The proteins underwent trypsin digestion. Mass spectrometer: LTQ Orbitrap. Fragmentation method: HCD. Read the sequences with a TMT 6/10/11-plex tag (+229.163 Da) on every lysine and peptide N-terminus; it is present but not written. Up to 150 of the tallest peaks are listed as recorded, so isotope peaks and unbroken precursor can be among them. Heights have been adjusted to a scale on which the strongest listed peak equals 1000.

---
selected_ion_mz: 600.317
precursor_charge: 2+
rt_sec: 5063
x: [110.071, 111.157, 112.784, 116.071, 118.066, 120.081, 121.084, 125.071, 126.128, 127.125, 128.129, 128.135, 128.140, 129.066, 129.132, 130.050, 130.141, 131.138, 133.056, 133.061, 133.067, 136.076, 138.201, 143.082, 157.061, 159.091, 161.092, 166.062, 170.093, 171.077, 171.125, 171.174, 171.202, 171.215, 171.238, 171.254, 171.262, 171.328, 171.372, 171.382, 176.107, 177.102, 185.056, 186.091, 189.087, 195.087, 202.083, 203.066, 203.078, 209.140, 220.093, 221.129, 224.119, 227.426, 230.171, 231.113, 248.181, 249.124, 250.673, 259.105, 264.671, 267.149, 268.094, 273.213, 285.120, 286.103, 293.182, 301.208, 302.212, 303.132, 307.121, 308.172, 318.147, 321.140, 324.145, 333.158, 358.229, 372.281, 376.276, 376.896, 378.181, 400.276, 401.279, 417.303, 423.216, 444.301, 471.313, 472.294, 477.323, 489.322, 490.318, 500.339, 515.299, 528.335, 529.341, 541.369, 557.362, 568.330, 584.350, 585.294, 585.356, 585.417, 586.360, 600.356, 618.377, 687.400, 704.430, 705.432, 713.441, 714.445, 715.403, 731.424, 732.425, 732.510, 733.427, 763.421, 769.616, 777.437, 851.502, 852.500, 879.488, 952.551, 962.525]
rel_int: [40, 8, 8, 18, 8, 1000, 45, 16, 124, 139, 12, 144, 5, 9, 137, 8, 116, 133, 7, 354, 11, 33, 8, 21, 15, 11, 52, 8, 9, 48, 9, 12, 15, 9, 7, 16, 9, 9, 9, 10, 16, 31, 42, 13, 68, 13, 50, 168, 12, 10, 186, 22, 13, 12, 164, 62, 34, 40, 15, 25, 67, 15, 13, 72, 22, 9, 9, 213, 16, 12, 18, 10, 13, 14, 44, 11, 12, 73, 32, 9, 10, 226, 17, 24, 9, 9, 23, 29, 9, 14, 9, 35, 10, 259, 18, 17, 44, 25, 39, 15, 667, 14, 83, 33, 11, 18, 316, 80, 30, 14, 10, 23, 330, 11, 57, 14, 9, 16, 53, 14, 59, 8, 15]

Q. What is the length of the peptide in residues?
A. It contains 9 residues.

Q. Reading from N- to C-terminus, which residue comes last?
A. It is asparagine (N).

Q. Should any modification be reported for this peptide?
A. Modifications to report: none.

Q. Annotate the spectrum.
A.
ion	m/z
y(1)	133.061
y(2)	220.093
y(3)	321.140
b(1)	301.208
b(2)	400.276
b(3)	528.335
b(4)	585.356
b(5)	732.425
b(6)	879.488
y(2)-H2O	202.083
y(2)-NH3	203.066
y(3)-H2O	303.132
b(4)-NH3	568.330
b(5)-NH3	715.403
b(7)-H2O	962.525
a(1)	273.213
a(2)	372.281
a(3)	500.339
a(4)	557.362
a(5)	704.430
a(6)	851.502
internal TS-CO	161.092
internal TS-H2O	171.077
internal TS	189.087
internal FT-CO	221.129
internal FT-H2O	231.113
internal FT	249.124
internal QGF	333.158
Imm-F	120.081
whole tag	230.171
tag reporter	126.128
tag reporter	127.125
tag reporter	128.129
tag reporter	128.135
tag reporter	128.140
tag reporter	129.132
tag reporter	130.141
tag reporter	131.138
Imm-F M+1	121.084
b(1) M+1	302.212
b(2) M+1	401.279
b(3) M+1	529.341
b(4) M+1	586.360
a(5) M+1	705.432
b(5) M+1	733.427
a(6) M+1	852.500

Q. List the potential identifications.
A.
1. AVQGFFTSN: 0.99